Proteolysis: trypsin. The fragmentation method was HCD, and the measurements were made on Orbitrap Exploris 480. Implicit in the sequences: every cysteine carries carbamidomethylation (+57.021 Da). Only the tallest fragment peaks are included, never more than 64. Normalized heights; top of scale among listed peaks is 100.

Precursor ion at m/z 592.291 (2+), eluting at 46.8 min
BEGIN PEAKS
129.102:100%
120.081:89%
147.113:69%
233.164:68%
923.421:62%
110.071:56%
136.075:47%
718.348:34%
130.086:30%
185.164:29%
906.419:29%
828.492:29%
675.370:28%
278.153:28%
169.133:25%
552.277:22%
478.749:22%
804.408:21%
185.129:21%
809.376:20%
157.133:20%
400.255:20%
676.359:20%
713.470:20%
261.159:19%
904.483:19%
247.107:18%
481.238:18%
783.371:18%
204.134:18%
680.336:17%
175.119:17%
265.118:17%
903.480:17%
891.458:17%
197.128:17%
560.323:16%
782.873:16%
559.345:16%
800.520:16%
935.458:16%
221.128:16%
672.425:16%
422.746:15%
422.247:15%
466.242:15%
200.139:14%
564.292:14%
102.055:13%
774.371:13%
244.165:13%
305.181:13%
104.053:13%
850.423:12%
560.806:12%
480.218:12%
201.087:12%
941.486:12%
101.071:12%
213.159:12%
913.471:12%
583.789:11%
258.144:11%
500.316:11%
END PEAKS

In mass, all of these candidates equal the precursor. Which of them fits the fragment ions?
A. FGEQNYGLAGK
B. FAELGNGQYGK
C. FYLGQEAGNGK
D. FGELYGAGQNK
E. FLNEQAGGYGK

Option E.

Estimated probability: 99%
Peak assignments:
147.113: y1 +K
204.134: y2 +G
481.238: y5 +GGY
552.277: y6 +A
680.336: y7 +Q
809.376: y8 +E
923.421: y9 +N
261.159: b2 +FL
129.102: y1-H2O
130.086: y1-NH3
233.164: a2
101.071: imm(Q)
102.055: imm(E)
120.081: imm(F)
136.075: imm(Y)